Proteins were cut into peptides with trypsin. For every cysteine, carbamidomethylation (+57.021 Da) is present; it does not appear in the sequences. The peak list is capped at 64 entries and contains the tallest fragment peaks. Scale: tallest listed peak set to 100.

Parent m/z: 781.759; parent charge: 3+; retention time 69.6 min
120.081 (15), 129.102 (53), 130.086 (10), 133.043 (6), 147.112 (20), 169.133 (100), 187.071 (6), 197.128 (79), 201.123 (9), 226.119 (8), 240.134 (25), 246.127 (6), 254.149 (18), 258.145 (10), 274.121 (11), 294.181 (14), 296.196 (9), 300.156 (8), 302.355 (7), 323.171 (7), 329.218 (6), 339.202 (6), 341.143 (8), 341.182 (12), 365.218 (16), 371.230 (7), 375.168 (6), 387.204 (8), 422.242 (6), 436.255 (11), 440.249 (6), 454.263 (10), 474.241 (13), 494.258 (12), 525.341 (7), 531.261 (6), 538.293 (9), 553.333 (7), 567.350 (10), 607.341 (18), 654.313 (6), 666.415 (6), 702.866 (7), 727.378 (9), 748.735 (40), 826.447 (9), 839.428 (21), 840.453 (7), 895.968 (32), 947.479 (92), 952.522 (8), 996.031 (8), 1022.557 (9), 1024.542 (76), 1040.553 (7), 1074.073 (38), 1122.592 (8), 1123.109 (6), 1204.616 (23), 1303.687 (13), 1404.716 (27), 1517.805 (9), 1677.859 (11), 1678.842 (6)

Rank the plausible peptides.
VPVGSIICITVEKPQDIEAFK - confident, 99%

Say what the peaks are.
120.081 imm F; 129.102 y1-H2O; 130.086 y1-NH3; 133.043 imm C(cam); 147.112 y1; 169.133 a2; 197.128 b2; 201.123 internal-SI; 226.119 internal-PQ; 240.134 internal-EK-H2O; 246.127 internal-IC-CO; 254.149 internal-PVG; 258.145 internal-EK; 274.121 internal-IC; 294.181 y2; 296.196 b3; 341.143 internal-PQD; 341.182 internal-PVGS; 365.218 y3; 371.230 internal-GSII; 375.168 internal-CIT; 387.204 internal-IIC; 422.242 b5-H2O; 440.249 b5; 454.263 internal-VEKP; 474.241 y8++; 494.258 y4; 525.341 a6; 538.293 y9++; 553.333 b6; 567.350 internal-PVGSII; 607.341 y5; 654.313 internal-PQDIEA; 666.415 b7; 702.866 y12++; 748.735 y20+++; 826.447 b8; 839.428 y14++; 895.968 y15++; 947.479 y8; 952.522 y16++; 996.031 y17++; 1022.557 b10-H2O; 1024.542 y18++; 1074.073 y19++; 1122.592 y20++; 1123.109 y20++ M+1; 1204.616 y10; 1303.687 y11; 1404.716 y12; 1517.805 y13; 1677.859 y14; 1678.842 y14 M+1